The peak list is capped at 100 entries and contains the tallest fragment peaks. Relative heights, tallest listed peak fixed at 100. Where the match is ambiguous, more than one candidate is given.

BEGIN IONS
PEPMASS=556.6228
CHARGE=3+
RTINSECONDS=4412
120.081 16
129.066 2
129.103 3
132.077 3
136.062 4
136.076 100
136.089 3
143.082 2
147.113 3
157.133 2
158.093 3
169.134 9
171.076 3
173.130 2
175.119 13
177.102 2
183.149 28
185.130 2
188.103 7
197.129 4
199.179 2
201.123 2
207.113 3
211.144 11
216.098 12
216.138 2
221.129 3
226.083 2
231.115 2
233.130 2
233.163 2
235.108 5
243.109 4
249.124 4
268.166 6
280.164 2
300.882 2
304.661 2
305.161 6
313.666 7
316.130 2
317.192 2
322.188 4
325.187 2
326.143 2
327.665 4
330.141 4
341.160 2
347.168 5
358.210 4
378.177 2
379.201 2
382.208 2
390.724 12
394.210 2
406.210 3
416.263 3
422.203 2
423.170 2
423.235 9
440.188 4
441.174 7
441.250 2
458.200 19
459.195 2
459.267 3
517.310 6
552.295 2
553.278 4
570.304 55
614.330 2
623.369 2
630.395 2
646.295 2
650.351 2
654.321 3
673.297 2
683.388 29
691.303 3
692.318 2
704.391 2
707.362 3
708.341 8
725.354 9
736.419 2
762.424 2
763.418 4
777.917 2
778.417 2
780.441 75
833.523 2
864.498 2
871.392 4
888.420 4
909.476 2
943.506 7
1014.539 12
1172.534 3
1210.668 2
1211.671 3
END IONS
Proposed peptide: NTNQPVAYPIFTFR (confident, 99%)
Elemental formula: C78H114N20O21; Monoisotopic mass: 1666.8467 Da; Mass error: -0.1 ppm; Matched intensity: 78%; Precursor neutral mass: 1666.847 Da; Stretches of unproven order: N1-T2, P5-V6
Assigned peaks: immonium F 120.08; immonium Y 136.08; y1-NH3 158.09; int PV-CO 169.13; y1 175.12; int PI-CO 183.15; a2 188.10; int PV 197.13; int AY-CO 207.11; int PI 211.14; b2 216.10; int FT-CO 221.13; int FT-H2O 231.12; int AY 235.11; int NQ 243.11; int FT 249.12; int PVA 268.17; y2-NH3 305.16; y2 322.19; int QPV 325.19; b3 330.14; int PIF 358.21; y6-NH3²⁺ 382.21; y6²⁺ 390.72; y3-NH3 406.21; y3 423.24; b4-H2O 440.19; b4-NH3 441.17; b4 458.20; y4-H2O 552.30; y4-NH3 553.28; y4 570.30; b6 654.32; y5 683.39; b7 725.35; y6-H2O 762.42; y6-NH3 763.42; y6 780.44; b8-NH3 871.39; b8 888.42; y7 943.51; y8 1014.54; y10 1210.67; y10 iso1 1211.67

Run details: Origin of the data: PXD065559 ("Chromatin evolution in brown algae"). Recorded for this sample: organism: Undaria pinnatifida; medium: Provasoli enriched seawater; extract: acid-extracted histones, in-gel trypsin digest; method: Orbitrap Astral, data-dependent acquisition. Enzyme used for proteolysis: trypsin. How were the ions fragmented? By HCD.